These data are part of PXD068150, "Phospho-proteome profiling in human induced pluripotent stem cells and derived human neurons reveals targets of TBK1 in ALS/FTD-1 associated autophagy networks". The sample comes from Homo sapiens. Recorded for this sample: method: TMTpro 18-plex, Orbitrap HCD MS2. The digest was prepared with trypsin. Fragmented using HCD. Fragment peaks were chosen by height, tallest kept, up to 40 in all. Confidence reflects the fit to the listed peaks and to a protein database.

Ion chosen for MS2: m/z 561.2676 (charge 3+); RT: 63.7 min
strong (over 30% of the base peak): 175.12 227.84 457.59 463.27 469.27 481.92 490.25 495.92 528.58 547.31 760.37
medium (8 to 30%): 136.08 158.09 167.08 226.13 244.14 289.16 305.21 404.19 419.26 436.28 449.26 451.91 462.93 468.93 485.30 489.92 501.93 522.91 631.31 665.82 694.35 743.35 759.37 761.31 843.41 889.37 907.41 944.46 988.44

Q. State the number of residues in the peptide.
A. 11 residues.

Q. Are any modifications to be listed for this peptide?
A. Reportable modification: yes; a TMTpro tag on the N-terminus and oxidation on M3.

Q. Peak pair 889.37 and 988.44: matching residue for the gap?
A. Measured gap 99.07 versus residue mass 99.07: a match to valine (V).

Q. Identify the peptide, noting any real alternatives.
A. [TMTpro]-NQM[Oxidation]VQNENDNR (0.99)

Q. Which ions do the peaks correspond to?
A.
175.12 → y(1)
547.31 → b(2)
419.26 → b(1)
761.31 → y(6)
694.35 → b(3)
889.37 → y(7)
289.16 → y(2)
305.21 → tag ion
158.09 → y(1)-NH3
988.44 → y(8)
404.19 → y(3)

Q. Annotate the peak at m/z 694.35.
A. The ion b(3) gives the peak at m/z 694.35; it corresponds to the first 3 residues (NQM), charge 1+.

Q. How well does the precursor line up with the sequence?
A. m/z calculated: 561.2676. Resulting error: 0.0 ppm.